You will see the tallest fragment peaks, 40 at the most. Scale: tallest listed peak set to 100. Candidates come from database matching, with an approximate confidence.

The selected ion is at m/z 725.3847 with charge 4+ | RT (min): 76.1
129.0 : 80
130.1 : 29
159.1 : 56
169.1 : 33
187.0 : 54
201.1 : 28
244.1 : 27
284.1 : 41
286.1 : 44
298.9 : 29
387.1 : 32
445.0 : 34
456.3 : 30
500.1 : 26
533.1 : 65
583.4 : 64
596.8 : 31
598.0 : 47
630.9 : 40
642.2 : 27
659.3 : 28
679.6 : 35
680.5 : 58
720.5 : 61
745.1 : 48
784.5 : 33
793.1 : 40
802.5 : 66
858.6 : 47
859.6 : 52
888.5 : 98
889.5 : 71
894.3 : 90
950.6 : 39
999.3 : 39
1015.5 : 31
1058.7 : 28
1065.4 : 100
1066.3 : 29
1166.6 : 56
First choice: PADVSQWSGALALNEVDEKPAHPLVVR
Certainty: high
Other candidates: n/a
Modifications: none; Elemental formula: C129H204N36O40; Theoretical neutral mass: 2897.5036 Da; Precursor mass error: +2.1 ppm; Explained intensity: 50%; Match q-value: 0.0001; Source protein: Phosphatidylethanolamine-binding protein 1 (pebp1.2.S, Q6IRM0); Species: Xenopus laevis
Fragment matches:
129.0 : 80 = ?
130.1 : 29 = ?
159.1 : 56 = immonium W
169.1 : 33 = b2
187.0 : 54 = ?
201.1 : 28 = ?
244.1 : 27 = y4^2+
284.1 : 41 = b3
286.1 : 44 = ?
298.9 : 29 = ?
387.1 : 32 = ?
445.0 : 34 = y8^2+
456.3 : 30 = ?
500.1 : 26 = b10^2+ or y9-H2O^2+
533.1 : 65 = ?
583.4 : 64 = y5
596.8 : 31 = ?
598.0 : 47 = ?
630.9 : 40 = y11^2+
642.2 : 27 = ?
659.3 : 28 = ?
679.6 : 35 = ?
680.5 : 58 = y12^2+
720.5 : 61 = y6
745.1 : 48 = y13^2+
784.5 : 33 = ?
793.1 : 40 = ?
802.5 : 66 = ?
858.6 : 47 = y15^2+
859.6 : 52 = ?
888.5 : 98 = y8
889.5 : 71 = y8 iso1
894.3 : 90 = y16^2+
950.6 : 39 = y17^2+
999.3 : 39 = b10
1015.5 : 31 = ?
1058.7 : 28 = ?
1065.4 : 100 = ?
1066.3 : 29 = ?
1166.6 : 56 = b12-NH3

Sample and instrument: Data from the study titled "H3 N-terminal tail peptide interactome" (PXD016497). Sample organism: Xenopus laevis. Protease: trypsin. Instrument: Orbitrap Fusion; fragmentation: HCD. Expect fragment mass errors of up to 0.5 m/z.